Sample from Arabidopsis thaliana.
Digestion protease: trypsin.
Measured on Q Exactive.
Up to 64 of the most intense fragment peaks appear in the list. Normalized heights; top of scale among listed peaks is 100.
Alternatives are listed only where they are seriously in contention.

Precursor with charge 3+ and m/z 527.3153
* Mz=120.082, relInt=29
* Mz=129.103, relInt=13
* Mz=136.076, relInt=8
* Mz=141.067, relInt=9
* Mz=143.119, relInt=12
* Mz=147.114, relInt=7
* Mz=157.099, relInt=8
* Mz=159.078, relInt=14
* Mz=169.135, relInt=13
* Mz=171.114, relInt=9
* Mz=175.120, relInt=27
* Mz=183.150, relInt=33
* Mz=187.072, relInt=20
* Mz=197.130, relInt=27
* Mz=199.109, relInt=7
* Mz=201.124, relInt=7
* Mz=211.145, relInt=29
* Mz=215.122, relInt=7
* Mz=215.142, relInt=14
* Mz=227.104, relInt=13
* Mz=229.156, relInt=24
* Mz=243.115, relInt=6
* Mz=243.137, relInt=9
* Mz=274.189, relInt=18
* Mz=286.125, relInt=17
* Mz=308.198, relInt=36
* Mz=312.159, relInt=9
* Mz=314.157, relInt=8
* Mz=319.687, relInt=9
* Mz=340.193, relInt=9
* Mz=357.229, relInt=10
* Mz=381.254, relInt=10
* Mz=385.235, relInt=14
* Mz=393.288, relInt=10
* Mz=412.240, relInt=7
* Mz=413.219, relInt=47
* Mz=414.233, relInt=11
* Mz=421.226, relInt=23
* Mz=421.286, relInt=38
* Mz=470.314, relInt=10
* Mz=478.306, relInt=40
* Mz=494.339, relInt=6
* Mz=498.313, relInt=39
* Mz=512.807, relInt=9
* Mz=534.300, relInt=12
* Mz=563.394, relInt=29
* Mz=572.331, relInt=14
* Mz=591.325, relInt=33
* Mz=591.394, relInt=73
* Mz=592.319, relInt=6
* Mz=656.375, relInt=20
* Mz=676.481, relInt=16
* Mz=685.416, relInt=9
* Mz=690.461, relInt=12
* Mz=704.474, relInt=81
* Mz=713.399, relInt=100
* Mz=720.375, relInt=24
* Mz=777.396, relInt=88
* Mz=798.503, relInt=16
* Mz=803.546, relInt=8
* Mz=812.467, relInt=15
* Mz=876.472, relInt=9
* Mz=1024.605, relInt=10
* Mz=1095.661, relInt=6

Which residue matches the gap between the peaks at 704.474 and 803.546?
Between the peaks lies a gap of 99.072, matching valine (V), for which the residue mass is 99.068.

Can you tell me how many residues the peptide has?
The peptide is 15 residues long.

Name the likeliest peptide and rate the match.
IPPIIGIVGEGLM(ox)VR
Confidence in the match: confident
Other candidates: -

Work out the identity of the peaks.
175.12 (y1), 274.19 (y2), 421.23 (y3), 591.33 (y5), 720.38 (y6), 777.40 (y7), 876.47 (y8), 211.15 (b2), 308.20 (b3), 421.29 (b4), 591.39 (b6), 704.47 (b7), 803.55 (b8), 357.23 (y3-CH4SO), 470.31 (y4-CH4SO), 656.38 (y6-CH4SO), 713.40 (y7-CH4SO), 812.47 (y8-CH4SO), 1095.66 (y11-CH4SO), 183.15 (a2), 393.29 (a4), 563.39 (a6), 676.48 (a7), 129.10 (internal VG-CO), 143.12 (internal IG-CO), 157.10 (internal VG), 159.08 (internal GE-CO), 171.11 (internal IG), 187.07 (internal GE), 381.25 (internal PIIG), 478.31 (internal PPIIG), 494.34 (internal PIIGI)

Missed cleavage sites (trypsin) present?
No site was missed.